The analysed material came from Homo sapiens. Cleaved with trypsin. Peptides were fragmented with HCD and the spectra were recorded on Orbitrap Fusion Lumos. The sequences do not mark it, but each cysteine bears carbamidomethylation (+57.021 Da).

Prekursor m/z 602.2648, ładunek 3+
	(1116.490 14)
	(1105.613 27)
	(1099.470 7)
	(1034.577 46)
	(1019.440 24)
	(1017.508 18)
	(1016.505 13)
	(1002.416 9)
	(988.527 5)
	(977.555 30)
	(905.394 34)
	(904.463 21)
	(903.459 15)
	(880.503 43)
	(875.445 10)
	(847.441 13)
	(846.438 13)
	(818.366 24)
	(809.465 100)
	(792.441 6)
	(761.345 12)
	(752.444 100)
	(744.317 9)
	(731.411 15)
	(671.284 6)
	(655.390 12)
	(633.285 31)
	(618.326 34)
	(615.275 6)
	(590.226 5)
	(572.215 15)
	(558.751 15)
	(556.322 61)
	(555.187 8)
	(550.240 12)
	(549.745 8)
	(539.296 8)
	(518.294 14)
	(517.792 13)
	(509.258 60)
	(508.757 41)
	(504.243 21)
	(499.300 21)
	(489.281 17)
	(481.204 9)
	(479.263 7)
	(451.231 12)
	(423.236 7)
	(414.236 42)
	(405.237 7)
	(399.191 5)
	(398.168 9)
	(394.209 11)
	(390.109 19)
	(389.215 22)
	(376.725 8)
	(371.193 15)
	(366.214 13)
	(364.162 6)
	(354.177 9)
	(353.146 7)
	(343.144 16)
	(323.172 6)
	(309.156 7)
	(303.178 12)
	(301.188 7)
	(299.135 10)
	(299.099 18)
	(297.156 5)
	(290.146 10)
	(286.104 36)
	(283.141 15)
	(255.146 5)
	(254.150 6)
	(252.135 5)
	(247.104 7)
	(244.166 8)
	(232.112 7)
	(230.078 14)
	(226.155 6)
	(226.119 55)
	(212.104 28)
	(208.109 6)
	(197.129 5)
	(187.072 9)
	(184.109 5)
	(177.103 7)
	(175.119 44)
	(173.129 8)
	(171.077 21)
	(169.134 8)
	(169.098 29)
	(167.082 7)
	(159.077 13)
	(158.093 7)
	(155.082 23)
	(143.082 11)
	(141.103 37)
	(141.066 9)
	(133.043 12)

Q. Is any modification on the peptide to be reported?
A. No modifications to list.

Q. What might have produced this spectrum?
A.
  DNCVTVPNSGQEDVDR - secure, 99%

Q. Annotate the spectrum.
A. y1 (175.119), y8 (905.394), y5 (633.285), y7 (818.366), y9 (1019.440), y3 (389.215), y4 (504.243), b3 (390.109), y10++ (558.751), b5-H2O (572.215), y10 (1116.490), b2 (230.078), y6 (761.345), y10-NH3++ (550.240), imm(C(cam)) (133.043), y2 (290.146), int PNS (299.135), y9-NH3 (1002.416), y6-NH3 (744.317), y10-H2O++ (549.745), y1-NH3 (158.093), y10-NH3 (1099.470), b6-H2O (671.284), y5-H2O (615.275), b5 (590.226)